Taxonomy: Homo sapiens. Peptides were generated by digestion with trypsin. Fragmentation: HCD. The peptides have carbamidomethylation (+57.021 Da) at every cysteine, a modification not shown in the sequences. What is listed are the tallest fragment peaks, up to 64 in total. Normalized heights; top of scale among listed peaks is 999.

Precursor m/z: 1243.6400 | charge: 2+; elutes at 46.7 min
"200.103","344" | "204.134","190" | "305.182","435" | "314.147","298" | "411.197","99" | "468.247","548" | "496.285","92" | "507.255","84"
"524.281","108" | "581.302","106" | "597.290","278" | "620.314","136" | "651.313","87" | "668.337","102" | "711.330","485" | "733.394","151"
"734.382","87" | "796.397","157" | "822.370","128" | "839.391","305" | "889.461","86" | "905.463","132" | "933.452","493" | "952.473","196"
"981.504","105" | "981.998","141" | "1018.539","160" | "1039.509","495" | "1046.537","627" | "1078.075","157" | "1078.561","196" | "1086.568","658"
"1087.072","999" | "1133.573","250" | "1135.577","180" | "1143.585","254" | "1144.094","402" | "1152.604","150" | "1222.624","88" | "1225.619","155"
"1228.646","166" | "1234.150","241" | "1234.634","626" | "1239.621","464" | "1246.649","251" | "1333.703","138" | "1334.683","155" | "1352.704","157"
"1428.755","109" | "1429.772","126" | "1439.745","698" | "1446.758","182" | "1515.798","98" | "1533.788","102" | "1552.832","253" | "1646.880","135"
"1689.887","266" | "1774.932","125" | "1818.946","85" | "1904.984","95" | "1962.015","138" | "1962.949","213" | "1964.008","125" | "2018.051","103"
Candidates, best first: {"AQNPLGSQHISLSLSLQNEYTGK at M+1": "90%"}
Modified residues: none; Elemental formula: C107H173N31O37; Matched intensity: 92%; Bond coverage: 20 of 22; Protein's organism: Homo sapiens; Measured neutral mass: 2485.265 Da (M+1 peak); Order not fixed by the main ion series: A1-Q2, G22-K23
Identified fragments:
| m/z | ion |
|---|---|
| 200.10 | b2 |
| 204.13 | y2 |
| 305.18 | y3 |
| 314.15 | b3 |
| 411.20 | b4 |
| 468.25 | y4 |
| 496.29 | a5 |
| 507.26 | b5-NH3 |
| 524.28 | b5 |
| 581.30 | b6 |
| 597.29 | y5 |
| 620.31 | y11++ |
| 651.31 | b7-NH3 |
| 668.34 | b7 |
| 711.33 | y6 |
| 796.40 | b8 |
| 822.37 | y7-NH3 |
| 839.39 | y7 |
| 905.46 | a9 |
| 933.45 | b9 |
| 952.47 | y8 |
| 981.50 | y18++ |
| 982.00 | y18++ 13C |
| 1018.54 | a10 |
| 1039.51 | y9 |
| 1046.54 | b10 |
| 1078.08 | y20-NH3++ |
| 1086.57 | y20++ |
| 1087.07 | y20++ 13C |
| 1133.57 | b11 |
| 1135.58 | y10-NH3 |
| 1143.59 | y21++ |
| 1144.09 | y21++ 13C |
| 1152.60 | y10 |
| 1228.65 | b12-H2O |
| 1234.15 | p-H2O++ |
| 1234.63 | p-NH3++ |
| 1239.62 | y11 |
| 1246.65 | b12 |
| 1333.70 | b13 |
| 1334.68 | y12-H2O |
| 1352.70 | y12 |
| 1428.76 | b14-H2O |
| 1429.77 | b14-NH3 |
| 1439.75 | y13 |
| 1446.76 | b14 |
| 1515.80 | b15-H2O |
| 1533.79 | b15 |
| 1552.83 | y14 |
| 1646.88 | b16 |
| 1689.89 | y15 |
| 1774.93 | b17 |
| 1904.98 | y17 |
| 1962.02 | y18 |
| 2018.05 | b19 |